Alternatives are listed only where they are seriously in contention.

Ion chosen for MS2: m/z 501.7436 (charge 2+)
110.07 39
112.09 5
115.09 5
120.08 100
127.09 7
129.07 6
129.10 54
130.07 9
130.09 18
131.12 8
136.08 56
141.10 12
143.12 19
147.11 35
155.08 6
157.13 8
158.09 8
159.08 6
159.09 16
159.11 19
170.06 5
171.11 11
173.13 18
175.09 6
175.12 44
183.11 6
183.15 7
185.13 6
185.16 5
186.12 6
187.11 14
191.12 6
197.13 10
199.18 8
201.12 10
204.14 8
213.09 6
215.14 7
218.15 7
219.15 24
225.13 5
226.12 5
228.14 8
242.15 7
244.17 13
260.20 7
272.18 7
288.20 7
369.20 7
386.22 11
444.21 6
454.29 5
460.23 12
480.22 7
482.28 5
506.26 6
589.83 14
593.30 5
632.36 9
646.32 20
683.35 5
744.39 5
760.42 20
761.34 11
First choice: IQDWPMGR
Posterior probability: 90%
Elemental formula: C44H67N13O12S
Theoretical neutral mass: 1001.4753 Da
Share of listed intensity explained: 15%
Cleavages seen: 4 of 7
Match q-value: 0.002
Annotation:
immonium R-NH3	112.09
y1-NH3	158.09
immonium W	159.09
y1	175.12
b2-NH3	225.13
b2	242.15
y4	460.23
y5	646.32
y6	761.34

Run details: Proteins were digested with trypsin. Fragmentation = HCD.